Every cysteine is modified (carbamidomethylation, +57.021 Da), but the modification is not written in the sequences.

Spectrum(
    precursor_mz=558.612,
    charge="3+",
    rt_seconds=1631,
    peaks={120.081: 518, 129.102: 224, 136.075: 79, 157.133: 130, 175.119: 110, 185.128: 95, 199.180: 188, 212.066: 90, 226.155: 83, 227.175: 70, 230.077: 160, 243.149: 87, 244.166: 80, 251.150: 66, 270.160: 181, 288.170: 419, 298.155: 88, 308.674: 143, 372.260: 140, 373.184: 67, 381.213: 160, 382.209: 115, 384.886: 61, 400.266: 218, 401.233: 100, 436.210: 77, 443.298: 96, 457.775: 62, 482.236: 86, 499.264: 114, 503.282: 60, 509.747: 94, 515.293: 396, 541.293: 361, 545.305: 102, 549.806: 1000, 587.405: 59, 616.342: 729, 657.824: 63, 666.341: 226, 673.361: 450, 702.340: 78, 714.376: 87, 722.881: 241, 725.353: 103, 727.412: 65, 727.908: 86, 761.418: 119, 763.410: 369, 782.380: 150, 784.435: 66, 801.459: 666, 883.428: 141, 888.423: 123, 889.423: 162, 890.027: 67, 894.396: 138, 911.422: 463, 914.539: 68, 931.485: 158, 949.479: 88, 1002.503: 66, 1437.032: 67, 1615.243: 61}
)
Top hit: DNLRPEGEFTDRPK, probability 99%
Modifications: none; Molecular formula: C71H112N22O25; Backbone bonds with an ion: 10 of 13; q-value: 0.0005; Neutral mass: 1672.814 Da; Residues whose order the peaks leave open: D1-N2, P5-E6, P13-K14
Peak identities: 120.081 [immonium F], 129.102 [y1-H2O], 212.066 [b2-H2O], 226.155 [y2-H2O], 230.077 [b2], 244.166 [y2], 308.674 [y5^2+], 373.184 [internal-TDR], 382.209 [y6^2+], 400.266 [y3], 482.236 [b4-NH3], 499.264 [b4], 515.293 [y4], 616.342 [y5], 657.824 [y11-NH3^2+], 666.341 [y11^2+], 722.881 [y12^2+], 725.353 [b6], 763.410 [y6], 782.380 [b7], 883.428 [a8], 894.396 [b8-NH3], 911.422 [b8], 949.479 [y8]

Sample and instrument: enzyme=trypsin. Recorded on Orbitrap Fusion.